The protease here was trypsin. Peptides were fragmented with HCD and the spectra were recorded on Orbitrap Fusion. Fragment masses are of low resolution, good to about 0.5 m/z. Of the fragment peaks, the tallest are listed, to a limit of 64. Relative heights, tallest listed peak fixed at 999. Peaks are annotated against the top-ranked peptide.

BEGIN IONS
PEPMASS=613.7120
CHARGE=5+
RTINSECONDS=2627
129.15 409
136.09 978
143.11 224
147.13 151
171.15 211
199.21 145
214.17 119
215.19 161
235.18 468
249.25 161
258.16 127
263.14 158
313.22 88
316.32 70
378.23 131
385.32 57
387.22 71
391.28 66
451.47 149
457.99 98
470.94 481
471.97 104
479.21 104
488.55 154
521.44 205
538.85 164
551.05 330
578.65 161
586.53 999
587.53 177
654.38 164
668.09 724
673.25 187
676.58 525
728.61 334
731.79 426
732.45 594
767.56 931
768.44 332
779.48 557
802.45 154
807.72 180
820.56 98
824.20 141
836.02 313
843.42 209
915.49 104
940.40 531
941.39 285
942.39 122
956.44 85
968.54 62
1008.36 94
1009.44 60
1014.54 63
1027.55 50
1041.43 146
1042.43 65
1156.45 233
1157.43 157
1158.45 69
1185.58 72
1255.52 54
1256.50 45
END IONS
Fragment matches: 147.13 (y1+) | 673.25 (y5+) | 843.42 (y7+) | 940.40 (y8+) | 470.94 (y8++) | 1041.43 (y9+) | 521.44 (y9++) | 1156.45 (y10+) | 578.65 (y10++) | 1255.52 (y11+) | 457.99 (b8++) | 551.05 (b10++) | 586.53 (b11++) | 668.09 (b12++) | 731.79 (b13++) | 488.55 (b13+++) | 767.56 (b14++) | 824.20 (b15++) | 129.15 (y1-H2O+) | 258.16 (y2-H2O+) | 387.22 (y3-H2O+) | 136.09 (immonium Y) | 941.39 (y8+ 13C) | 1042.43 (y9+ 13C) | 1157.43 (y10+ 13C) | 1256.50 (y11+ 13C)
Sequence: HRIVGIHTEGAYQAIYVDTPGLHMEEK
Chance of being right: 0.99
Molecular formula: C136H210N38O41S | Monoisotopic mass: 3063.5236 Da | Error: -0.0 ppm | Backbone bonds with an ion: 14 of 26 | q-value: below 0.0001 | Order not shown by the fragments: H1-T8, E9-G10, G21-L22, H23-E26